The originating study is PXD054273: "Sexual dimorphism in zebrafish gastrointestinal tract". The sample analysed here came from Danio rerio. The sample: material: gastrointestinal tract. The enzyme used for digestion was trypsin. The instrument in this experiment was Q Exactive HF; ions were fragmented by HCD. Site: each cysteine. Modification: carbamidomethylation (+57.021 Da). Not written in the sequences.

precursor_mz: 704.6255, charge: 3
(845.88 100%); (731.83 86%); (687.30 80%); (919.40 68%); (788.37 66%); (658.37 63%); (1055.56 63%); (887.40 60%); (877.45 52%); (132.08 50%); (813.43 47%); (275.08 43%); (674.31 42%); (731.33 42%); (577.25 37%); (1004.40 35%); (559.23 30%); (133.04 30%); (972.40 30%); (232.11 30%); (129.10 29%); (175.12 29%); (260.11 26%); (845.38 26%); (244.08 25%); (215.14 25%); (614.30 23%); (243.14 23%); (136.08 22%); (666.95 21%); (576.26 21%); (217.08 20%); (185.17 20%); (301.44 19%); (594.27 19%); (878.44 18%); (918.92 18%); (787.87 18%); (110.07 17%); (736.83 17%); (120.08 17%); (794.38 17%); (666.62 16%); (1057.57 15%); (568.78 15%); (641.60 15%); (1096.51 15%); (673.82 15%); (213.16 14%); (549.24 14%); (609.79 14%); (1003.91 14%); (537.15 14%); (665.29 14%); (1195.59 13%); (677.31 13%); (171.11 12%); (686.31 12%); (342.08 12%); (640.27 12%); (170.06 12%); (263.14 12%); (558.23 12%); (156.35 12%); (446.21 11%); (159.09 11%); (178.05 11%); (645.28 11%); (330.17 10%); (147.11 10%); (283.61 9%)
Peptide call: NCM(ox)DIDECERDPLLCR (0.99)
Mods: oxidation on M3 | Molecular formula: C81H134N26O32S4 | Monoisotopic mass: 2110.8540 Da | Explained intensity: 31% | Backbone bonds with an ion: 9 of 15 | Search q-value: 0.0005 | Measured neutral mass: 2110.855 Da | Residues the ladder does not order: C8-D11, P12-C15
Peak labels: 133.04 imm C(cam) | 175.12 y1 | 275.08 b2 | 537.15 b4 | 609.79 y9(2+) | 658.37 y5 | 666.62 y15(3+) | 666.95 y15(3+) M+1 | 674.31 y10(2+) | 731.83 y11(2+) | 788.37 y12(2+) | 845.88 y13(2+) | 919.40 y14(2+)